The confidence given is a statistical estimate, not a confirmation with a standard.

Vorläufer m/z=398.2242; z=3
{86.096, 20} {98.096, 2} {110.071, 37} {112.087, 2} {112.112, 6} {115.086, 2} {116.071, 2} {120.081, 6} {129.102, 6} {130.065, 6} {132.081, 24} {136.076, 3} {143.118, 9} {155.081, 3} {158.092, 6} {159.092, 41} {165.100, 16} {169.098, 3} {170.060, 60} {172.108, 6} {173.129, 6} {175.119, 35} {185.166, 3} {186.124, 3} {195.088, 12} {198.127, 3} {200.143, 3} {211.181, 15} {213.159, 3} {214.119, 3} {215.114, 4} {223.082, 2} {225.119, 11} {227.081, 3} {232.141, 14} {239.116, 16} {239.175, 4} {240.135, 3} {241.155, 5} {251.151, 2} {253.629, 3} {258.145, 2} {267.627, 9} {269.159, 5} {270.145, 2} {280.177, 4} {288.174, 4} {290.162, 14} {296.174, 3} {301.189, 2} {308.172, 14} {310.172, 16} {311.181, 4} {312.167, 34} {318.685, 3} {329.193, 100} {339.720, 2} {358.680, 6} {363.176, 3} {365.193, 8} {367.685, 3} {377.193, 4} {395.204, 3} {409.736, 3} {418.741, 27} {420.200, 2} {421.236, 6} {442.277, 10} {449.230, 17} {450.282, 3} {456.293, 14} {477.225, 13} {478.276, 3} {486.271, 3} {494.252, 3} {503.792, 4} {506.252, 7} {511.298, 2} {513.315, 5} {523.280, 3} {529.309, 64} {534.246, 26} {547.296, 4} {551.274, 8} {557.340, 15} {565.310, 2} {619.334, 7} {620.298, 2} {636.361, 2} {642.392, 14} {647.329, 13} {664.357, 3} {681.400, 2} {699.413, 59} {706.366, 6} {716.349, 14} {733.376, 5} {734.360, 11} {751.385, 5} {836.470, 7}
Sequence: WGIHGISLPGR - 0.99
Precursor error: -0.4 ppm
Backbone bonds with an ion: 9 of 10
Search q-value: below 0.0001
Neutral mass: 1191.651 Da
Stretches of unproven order: G2-I3
Explained peaks:
175.119	y1
232.141	y2
329.193	y3
165.100	y3++
442.277	y4
529.309	y5
642.392	y6
699.413	y7
836.470	y8
418.741	y8++
503.792	y10++
494.252	b4
551.274	b5
664.357	b6
751.385	b7
158.092	y1-NH3
215.114	y2-NH3
311.181	y3-H2O
312.167	y3-NH3
511.298	y5-H2O
681.400	y7-H2O
409.736	y8-H2O++
733.376	b7-H2O
523.280	a5
636.361	a6
155.081	internal-PG
195.088	internal-HG
240.135	internal-GIS-H2O
251.151	internal-IH
258.145	internal-GIS
308.172	internal-GIH
365.193	internal-GIHG
395.204	internal-HGIS
86.096	Imm-L/I
110.071	Imm-H
112.087	Imm-R-NH3
159.092	Imm-W

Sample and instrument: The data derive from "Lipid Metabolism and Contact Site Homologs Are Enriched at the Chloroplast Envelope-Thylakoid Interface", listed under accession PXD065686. Species: Lathyrus oleraceus. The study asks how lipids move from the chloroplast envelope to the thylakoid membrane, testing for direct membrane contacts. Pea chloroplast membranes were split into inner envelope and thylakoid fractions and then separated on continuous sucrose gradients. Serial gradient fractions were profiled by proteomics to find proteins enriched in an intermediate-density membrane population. The sample: material: chloroplast membrane fraction; extract: sucrose gradient membrane fraction, in-gel tryptic digest. Proteins were subjected to digestion with trypsin. Spectra were acquired on Orbitrap Eclipse.